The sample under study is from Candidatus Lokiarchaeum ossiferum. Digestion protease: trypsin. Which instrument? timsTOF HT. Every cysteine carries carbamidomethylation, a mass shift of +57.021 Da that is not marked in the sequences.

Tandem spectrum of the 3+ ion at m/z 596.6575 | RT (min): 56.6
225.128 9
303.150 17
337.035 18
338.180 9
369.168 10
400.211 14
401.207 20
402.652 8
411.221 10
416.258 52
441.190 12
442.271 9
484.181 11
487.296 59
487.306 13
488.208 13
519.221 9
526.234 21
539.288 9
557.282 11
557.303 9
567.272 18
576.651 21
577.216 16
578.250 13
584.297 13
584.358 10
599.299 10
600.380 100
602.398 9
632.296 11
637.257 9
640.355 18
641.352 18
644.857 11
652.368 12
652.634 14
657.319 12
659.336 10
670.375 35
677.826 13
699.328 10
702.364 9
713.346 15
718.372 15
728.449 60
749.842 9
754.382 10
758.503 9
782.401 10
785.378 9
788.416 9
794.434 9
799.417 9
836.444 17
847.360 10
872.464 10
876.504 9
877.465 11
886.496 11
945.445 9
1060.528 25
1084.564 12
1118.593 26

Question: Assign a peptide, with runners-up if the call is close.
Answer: VTEGLGLENFQIALQR, firm

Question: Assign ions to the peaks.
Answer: 600.380 is y5 | 728.449 is y6 | 487.296 is y4 | 416.258 is y3 | 670.375 is b7 | 1118.593 is y9 | 1060.528 is b10 | 836.444 is y15-NH3^2+ | 652.368 is b7-H2O | 644.857 is y11^2+ | 794.434 is y14^2+ | 519.221 is ENFQ internal | 799.417 is b8 | 539.288 is b6-H2O

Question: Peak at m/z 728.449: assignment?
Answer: Identity of m/z 728.449: y6 - the last 6 residues (QIALQR), charge 1+.